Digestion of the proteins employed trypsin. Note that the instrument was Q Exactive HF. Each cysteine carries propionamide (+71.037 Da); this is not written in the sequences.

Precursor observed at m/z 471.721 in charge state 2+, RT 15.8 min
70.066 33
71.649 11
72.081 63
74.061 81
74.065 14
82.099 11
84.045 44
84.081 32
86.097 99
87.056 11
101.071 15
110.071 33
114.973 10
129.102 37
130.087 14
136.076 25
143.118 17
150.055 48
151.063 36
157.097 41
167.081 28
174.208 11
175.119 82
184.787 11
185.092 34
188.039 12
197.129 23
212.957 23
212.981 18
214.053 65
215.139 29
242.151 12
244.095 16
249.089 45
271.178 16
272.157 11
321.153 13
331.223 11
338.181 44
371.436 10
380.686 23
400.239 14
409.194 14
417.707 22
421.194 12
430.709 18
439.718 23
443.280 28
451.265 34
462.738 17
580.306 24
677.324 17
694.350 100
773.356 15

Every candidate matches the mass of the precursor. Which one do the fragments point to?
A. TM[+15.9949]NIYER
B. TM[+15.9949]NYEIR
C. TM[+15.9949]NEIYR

C
In terms of matched b and y ions, the counts are 5 for A, 5 for B and 7 for C.

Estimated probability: 99%
Annotated peaks: {"y1": 175.119, "y2": 338.181, "y3": 451.265, "y4": 580.306, "y5": 694.350, "y6 2+": 421.194, "b2": 249.089, "y2-NH3": 321.153, "y5-NH3": 677.324, "b2-CH4SO": 185.092, "a1": 74.061, "prec-CH4SO 2+": 439.718, "imm E-H2O": 84.045, "imm L/I": 86.097, "imm N": 87.056, "imm Y": 136.076}